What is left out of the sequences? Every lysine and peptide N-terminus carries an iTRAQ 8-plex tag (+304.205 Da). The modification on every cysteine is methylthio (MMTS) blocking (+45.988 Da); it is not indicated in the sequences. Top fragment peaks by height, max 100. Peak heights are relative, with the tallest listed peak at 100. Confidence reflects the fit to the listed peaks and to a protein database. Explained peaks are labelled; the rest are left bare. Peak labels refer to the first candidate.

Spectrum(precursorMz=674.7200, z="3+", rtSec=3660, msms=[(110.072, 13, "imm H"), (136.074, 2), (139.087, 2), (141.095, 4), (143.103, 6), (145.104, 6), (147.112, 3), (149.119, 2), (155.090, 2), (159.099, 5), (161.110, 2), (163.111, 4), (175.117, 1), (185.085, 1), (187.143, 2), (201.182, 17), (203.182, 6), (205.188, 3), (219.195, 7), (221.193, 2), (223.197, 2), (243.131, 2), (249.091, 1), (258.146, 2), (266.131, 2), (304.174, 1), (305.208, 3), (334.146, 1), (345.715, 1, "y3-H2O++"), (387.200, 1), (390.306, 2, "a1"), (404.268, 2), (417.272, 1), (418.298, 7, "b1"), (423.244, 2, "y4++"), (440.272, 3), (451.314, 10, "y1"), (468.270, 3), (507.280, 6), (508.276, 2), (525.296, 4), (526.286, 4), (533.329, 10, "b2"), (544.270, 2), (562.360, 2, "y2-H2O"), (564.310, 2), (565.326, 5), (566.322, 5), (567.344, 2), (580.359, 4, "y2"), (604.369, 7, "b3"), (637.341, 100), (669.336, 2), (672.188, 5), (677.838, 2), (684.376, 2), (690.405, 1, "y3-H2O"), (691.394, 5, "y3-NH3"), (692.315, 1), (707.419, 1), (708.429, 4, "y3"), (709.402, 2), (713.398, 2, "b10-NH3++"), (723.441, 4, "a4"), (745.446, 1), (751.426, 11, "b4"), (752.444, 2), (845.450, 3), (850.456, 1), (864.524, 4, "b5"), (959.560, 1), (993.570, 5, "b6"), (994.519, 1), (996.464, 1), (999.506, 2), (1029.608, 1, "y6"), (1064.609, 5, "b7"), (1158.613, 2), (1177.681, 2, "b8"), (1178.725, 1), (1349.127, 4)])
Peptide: LDAFIEALHQEK, probability 99%
Molecular formula: C78[13C]14H148N22[15N]2O26
Calculated monoisotopic mass: 2021.1407 Da
Mass error: -1.2 ppm
Matched intensity: 28%
Bond coverage: 11 of 11
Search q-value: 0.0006
From protein: Dynamin-like GTPase OPA1, mitochondrial (OPA1, O60313)
Location: 949-960
Protein's organism: Homo sapiens
Precursor neutral mass: 2021.138 Da

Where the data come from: The material is from Homo sapiens. Recorded for this sample: strain: Calu-3; material: cells. The peptides result from digestion with trypsin. The mass spectrometer used for acquisition was TripleTOF 5600.